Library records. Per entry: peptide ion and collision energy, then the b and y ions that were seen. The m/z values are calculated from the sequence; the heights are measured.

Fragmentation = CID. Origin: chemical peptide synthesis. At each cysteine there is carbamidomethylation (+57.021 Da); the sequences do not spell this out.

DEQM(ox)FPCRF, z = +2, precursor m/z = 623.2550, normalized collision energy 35
1. mass 245.077; intensity 4; annotation b2
2. mass 322.187; intensity 13; annotation y2
3. mass 363.673; intensity 1; annotation y5++
4. mass 373.135; intensity 5; annotation b3
5. mass 437.191; intensity 1; annotation y6++
6. mass 482.218; intensity 4; annotation y3
7. mass 501.220; intensity 21; annotation y7++
8. mass 520.171; intensity 24; annotation b4
9. mass 540.716; intensity 42; annotation b8++
10. mass 565.742; intensity 3; annotation y8++
11. mass 579.271; intensity 100; annotation y4
12. mass 667.239; intensity 45; annotation b5
13. mass 726.339; intensity 29; annotation y5
14. mass 764.292; intensity 2; annotation b6
15. mass 873.375; intensity 13; annotation y6
16. mass 924.323; intensity 7; annotation b7
17. mass 1001.433; intensity 4; annotation y7
18. mass 1080.424; intensity 1; annotation b8
19. mass 1130.476; intensity 1; annotation y8

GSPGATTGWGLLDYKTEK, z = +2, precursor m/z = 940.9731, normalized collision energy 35
1. mass 276.155; intensity 1; annotation y2
2. mass 299.135; intensity 1; annotation b4
3. mass 370.172; intensity 1; annotation b5
4. mass 377.203; intensity 5; annotation y3
5. mass 471.220; intensity 1; annotation b6
6. mass 505.298; intensity 3; annotation y4
7. mass 572.267; intensity 5; annotation b7
8. mass 629.289; intensity 2; annotation b8
9. mass 655.343; intensity 4; annotation y11++
10. mass 668.361; intensity 16; annotation y5
11. mass 752.875; intensity 2; annotation b15++
12. mass 756.391; intensity 9; annotation y13++
13. mass 783.388; intensity 8; annotation y6
14. mass 791.909; intensity 7; annotation y14++
15. mass 803.399; intensity 1; annotation b16++
16. mass 815.368; intensity 4; annotation b9
17. mass 820.420; intensity 4; annotation y15++
18. mass 867.920; intensity 10; annotation b17++
19. mass 868.946; intensity 100; annotation y16++
20. mass 872.390; intensity 5; annotation b10
21. mass 896.472; intensity 20; annotation y7
22. mass 912.462; intensity 22; annotation y17++
23. mass 985.474; intensity 2; annotation b11
24. mass 1009.556; intensity 4; annotation y8
25. mass 1066.578; intensity 18; annotation y9
26. mass 1098.558; intensity 4; annotation b12
27. mass 1213.585; intensity 8; annotation b13
28. mass 1252.657; intensity 9; annotation y10
29. mass 1309.679; intensity 12; annotation y11
30. mass 1376.648; intensity 3; annotation b14
31. mass 1410.726; intensity 10; annotation y12
32. mass 1504.743; intensity 3; annotation b15
33. mass 1511.774; intensity 5; annotation y13
34. mass 1582.811; intensity 1; annotation y14
35. mass 1605.791; intensity 2; annotation b16
36. mass 1639.833; intensity 1; annotation y15
37. mass 1734.833; intensity 2; annotation b17
38. mass 1736.885; intensity 1; annotation y16

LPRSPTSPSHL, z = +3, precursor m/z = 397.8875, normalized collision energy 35
1. mass 132.102; intensity 6; annotation y1
2. mass 184.126; intensity 1; annotation b3++
3. mass 211.144; intensity 2; annotation b2
4. mass 227.126; intensity 19; annotation y4++
5. mass 269.161; intensity 3; annotation y2
6. mass 270.642; intensity 14; annotation y5++
7. mass 276.169; intensity 4; annotation b5++
8. mass 321.166; intensity 1; annotation y6++
9. mass 326.692; intensity 24; annotation b6++
10. mass 356.193; intensity 11; annotation y3
11. mass 370.208; intensity 12; annotation b7++
12. mass 418.735; intensity 1; annotation b8++
13. mass 453.246; intensity 48; annotation y4
14. mass 454.277; intensity 12; annotation b4
15. mass 462.251; intensity 1; annotation b9++
16. mass 491.259; intensity 8; annotation y9++
17. mass 539.786; intensity 100; annotation y10++
18. mass 540.278; intensity 75; annotation y5
19. mass 551.330; intensity 1; annotation b5
20. mass 641.325; intensity 2; annotation y6
21. mass 652.378; intensity 5; annotation b6
22. mass 738.378; intensity 1; annotation y7
23. mass 739.410; intensity 4; annotation b7
24. mass 825.410; intensity 1; annotation y8
25. mass 836.462; intensity 1; annotation b8
26. mass 923.495; intensity 1; annotation b9

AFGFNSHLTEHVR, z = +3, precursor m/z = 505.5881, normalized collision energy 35
1. mass 175.119; intensity 1; annotation y1
2. mass 206.127; intensity 1; annotation y3++
3. mass 219.113; intensity 7; annotation b2
4. mass 276.134; intensity 1; annotation b3
5. mass 321.172; intensity 1; annotation y5++
6. mass 411.246; intensity 1; annotation y3
7. mass 423.203; intensity 1; annotation b4
8. mass 446.243; intensity 1; annotation y7++
9. mass 488.238; intensity 1; annotation b9++
10. mass 489.759; intensity 1; annotation y8++
11. mass 540.289; intensity 1; annotation y4
12. mass 546.781; intensity 4; annotation y9++
13. mass 620.315; intensity 4; annotation y10++
14. mass 621.289; intensity 1; annotation b11++
15. mass 641.337; intensity 1; annotation y5
16. mass 648.826; intensity 100; annotation y11++
17. mass 722.360; intensity 4; annotation y12++
18. mass 754.421; intensity 1; annotation y6
19. mass 761.337; intensity 1; annotation b7
20. mass 874.421; intensity 1; annotation b8
21. mass 891.480; intensity 1; annotation y7
22. mass 1104.511; intensity 1; annotation b10

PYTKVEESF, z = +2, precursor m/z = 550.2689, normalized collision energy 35
1. mass 166.086; intensity 14; annotation y1
2. mass 253.118; intensity 22; annotation y2
3. mass 261.123; intensity 24; annotation b2
4. mass 295.171; intensity 1; annotation b5++
5. mass 359.692; intensity 1; annotation b6++
6. mass 362.171; intensity 9; annotation b3
7. mass 382.161; intensity 4; annotation y3
8. mass 420.211; intensity 1; annotation y7++
9. mass 424.213; intensity 3; annotation b7++
10. mass 467.729; intensity 45; annotation b8++
11. mass 490.266; intensity 8; annotation b4
12. mass 501.743; intensity 1; annotation y8++
13. mass 511.203; intensity 5; annotation y4
14. mass 589.334; intensity 10; annotation b5
15. mass 610.272; intensity 4; annotation y5
16. mass 718.377; intensity 17; annotation b6
17. mass 738.367; intensity 12; annotation y6
18. mass 839.415; intensity 100; annotation y7
19. mass 847.420; intensity 26; annotation b7
20. mass 934.452; intensity 28; annotation b8
21. mass 1002.478; intensity 22; annotation y8

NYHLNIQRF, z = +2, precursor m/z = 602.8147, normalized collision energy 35
1. mass 278.114; intensity 1; annotation b2
2. mass 282.169; intensity 1; annotation y4++
3. mass 322.187; intensity 7; annotation y2
4. mass 339.190; intensity 1; annotation y5++
5. mass 378.195; intensity 1; annotation b6++
6. mass 395.732; intensity 1; annotation y6++
7. mass 415.172; intensity 15; annotation b3
8. mass 442.225; intensity 2; annotation b7++
9. mass 450.246; intensity 9; annotation y3
10. mass 464.262; intensity 100; annotation y7++
11. mass 520.275; intensity 36; annotation b8++
12. mass 528.257; intensity 14; annotation b4
13. mass 545.793; intensity 11; annotation y8++
14. mass 563.330; intensity 8; annotation y4
15. mass 642.299; intensity 4; annotation b5
16. mass 677.373; intensity 34; annotation y5
17. mass 755.383; intensity 5; annotation b6
18. mass 790.457; intensity 31; annotation y6
19. mass 883.442; intensity 4; annotation b7
20. mass 927.516; intensity 13; annotation y7
21. mass 1039.543; intensity 1; annotation b8
22. mass 1090.579; intensity 1; annotation y8

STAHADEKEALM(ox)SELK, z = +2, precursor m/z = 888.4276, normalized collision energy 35
1. mass 260.124; intensity 5; annotation b3
2. mass 260.197; intensity 5; annotation y2
3. mass 389.239; intensity 2; annotation y3
4. mass 397.183; intensity 15; annotation b4
5. mass 468.220; intensity 17; annotation b5
6. mass 476.271; intensity 11; annotation y4
7. mass 485.217; intensity 2; annotation b9++
8. mass 520.736; intensity 1; annotation b10++
9. mass 577.278; intensity 1; annotation b11++
10. mass 583.247; intensity 40; annotation b6
11. mass 597.308; intensity 6; annotation y10++
12. mass 623.307; intensity 14; annotation y5
13. mass 654.821; intensity 7; annotation y11++
14. mass 690.340; intensity 7; annotation y12++
15. mass 694.312; intensity 8; annotation b13++
16. mass 712.290; intensity 33; annotation b7
17. mass 736.391; intensity 14; annotation y6
18. mass 758.833; intensity 100; annotation b14++
19. mass 758.869; intensity 100; annotation y13++
20. mass 794.388; intensity 33; annotation y14++
21. mass 807.428; intensity 32; annotation y7
22. mass 815.375; intensity 42; annotation b15++
23. mass 840.385; intensity 20; annotation b8
24. mass 844.912; intensity 14; annotation y15++
25. mass 936.471; intensity 19; annotation y8
26. mass 969.427; intensity 11; annotation b9
27. mass 1040.464; intensity 15; annotation b10
28. mass 1064.566; intensity 18; annotation y9
29. mass 1153.548; intensity 19; annotation b11
30. mass 1193.608; intensity 34; annotation y10
31. mass 1300.584; intensity 10; annotation b12
32. mass 1308.635; intensity 27; annotation y11
33. mass 1379.672; intensity 26; annotation y12
34. mass 1387.616; intensity 3; annotation b13
35. mass 1516.658; intensity 13; annotation b14
36. mass 1516.731; intensity 13; annotation y13
37. mass 1629.742; intensity 2; annotation b15

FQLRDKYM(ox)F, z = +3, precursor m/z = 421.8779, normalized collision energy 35
1. mass 166.086; intensity 8; annotation y1
2. mass 273.163; intensity 2; annotation b4++
3. mass 276.134; intensity 15; annotation b2
4. mass 302.644; intensity 1; annotation y4++
5. mass 313.122; intensity 1; annotation y2
6. mass 330.677; intensity 2; annotation b5++
7. mass 360.157; intensity 1; annotation y5++
8. mass 389.218; intensity 7; annotation b3
9. mass 394.724; intensity 21; annotation b6++
10. mass 438.208; intensity 4; annotation y6++
11. mass 476.185; intensity 2; annotation y3
12. mass 476.256; intensity 2; annotation b7++
13. mass 494.750; intensity 100; annotation y7++
14. mass 545.319; intensity 1; annotation b4
15. mass 549.774; intensity 32; annotation b8++
16. mass 558.779; intensity 37; annotation y8++
17. mass 604.280; intensity 1; annotation y4
18. mass 660.346; intensity 1; annotation b5
19. mass 719.307; intensity 1; annotation y5
20. mass 788.441; intensity 1; annotation b6
21. mass 951.505; intensity 1; annotation b7

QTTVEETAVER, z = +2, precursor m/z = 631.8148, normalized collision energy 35
1. mass 230.114; intensity 6; annotation b2
2. mass 288.161; intensity 1; annotation y5++
3. mass 304.162; intensity 19; annotation y2
4. mass 331.161; intensity 2; annotation b3
5. mass 403.230; intensity 22; annotation y3
6. mass 417.204; intensity 1; annotation y7++
7. mass 430.230; intensity 4; annotation b4
8. mass 466.738; intensity 3; annotation y8++
9. mass 474.267; intensity 22; annotation y4
10. mass 517.262; intensity 5; annotation y9++
11. mass 559.272; intensity 3; annotation b5
12. mass 567.786; intensity 2; annotation y10++
13. mass 575.315; intensity 33; annotation y5
14. mass 688.315; intensity 2; annotation b6
15. mass 704.357; intensity 44; annotation y6
16. mass 789.362; intensity 1; annotation b7
17. mass 833.400; intensity 100; annotation y7
18. mass 860.400; intensity 1; annotation b8
19. mass 932.468; intensity 13; annotation y8
20. mass 959.468; intensity 2; annotation b9
21. mass 1033.516; intensity 24; annotation y9
22. mass 1088.511; intensity 2; annotation b10
23. mass 1134.564; intensity 1; annotation y10

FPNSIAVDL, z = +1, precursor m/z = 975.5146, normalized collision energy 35
1. mass 346.197; intensity 1; annotation y3
2. mass 359.171; intensity 8; annotation b3
3. mass 417.234; intensity 1; annotation y4
4. mass 446.203; intensity 7; annotation b4
5. mass 530.318; intensity 1; annotation y5
6. mass 559.287; intensity 21; annotation b5
7. mass 617.350; intensity 1; annotation y6
8. mass 630.325; intensity 45; annotation b6
9. mass 729.393; intensity 66; annotation b7
10. mass 731.393; intensity 3; annotation y7
11. mass 828.446; intensity 6; annotation y8
12. mass 844.420; intensity 100; annotation b8

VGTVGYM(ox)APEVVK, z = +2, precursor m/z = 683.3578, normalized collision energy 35
1. mass 246.181; intensity 5; annotation y2
2. mass 258.145; intensity 4; annotation b3
3. mass 321.695; intensity 1; annotation y6++
4. mass 345.250; intensity 3; annotation y3
5. mass 357.213; intensity 6; annotation b4
6. mass 395.212; intensity 1; annotation y7++
7. mass 414.235; intensity 3; annotation b5
8. mass 474.292; intensity 2; annotation y4
9. mass 476.744; intensity 2; annotation y8++
10. mass 505.255; intensity 4; annotation y9++
11. mass 554.789; intensity 28; annotation y10++
12. mass 571.345; intensity 31; annotation y5
13. mass 577.298; intensity 3; annotation b6
14. mass 605.313; intensity 17; annotation y11++
15. mass 633.824; intensity 7; annotation y12++
16. mass 642.382; intensity 39; annotation y6
17. mass 724.333; intensity 4; annotation b7
18. mass 789.417; intensity 32; annotation y7
19. mass 795.371; intensity 5; annotation b8
20. mass 892.423; intensity 1; annotation b9
21. mass 952.481; intensity 30; annotation y8
22. mass 1009.502; intensity 100; annotation y9
23. mass 1021.466; intensity 3; annotation b10
24. mass 1108.571; intensity 6; annotation y10
25. mass 1120.534; intensity 9; annotation b11
26. mass 1209.618; intensity 1; annotation y11
27. mass 1219.603; intensity 10; annotation b12
28. mass 1266.640; intensity 1; annotation y12

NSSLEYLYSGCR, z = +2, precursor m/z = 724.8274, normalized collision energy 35
1. mass 289.114; intensity 2; annotation b3
2. mass 335.150; intensity 5; annotation y2
3. mass 378.179; intensity 1; annotation y6++
4. mass 392.171; intensity 33; annotation y3
5. mass 402.198; intensity 3; annotation b4
6. mass 479.203; intensity 76; annotation y4
7. mass 524.232; intensity 3; annotation y8++
8. mass 531.241; intensity 17; annotation b5
9. mass 580.774; intensity 3; annotation y9++
10. mass 624.290; intensity 9; annotation y10++
11. mass 642.266; intensity 100; annotation y5
12. mass 667.806; intensity 4; annotation y11++
13. mass 694.304; intensity 17; annotation b6
14. mass 755.350; intensity 47; annotation y6
15. mass 807.388; intensity 31; annotation b7
16. mass 918.414; intensity 69; annotation y7
17. mass 970.452; intensity 28; annotation b8
18. mass 1047.456; intensity 47; annotation y8
19. mass 1057.484; intensity 17; annotation b9
20. mass 1114.505; intensity 3; annotation b10
21. mass 1160.541; intensity 17; annotation y9
22. mass 1247.573; intensity 14; annotation y10
23. mass 1274.536; intensity 6; annotation b11
24. mass 1334.604; intensity 1; annotation y11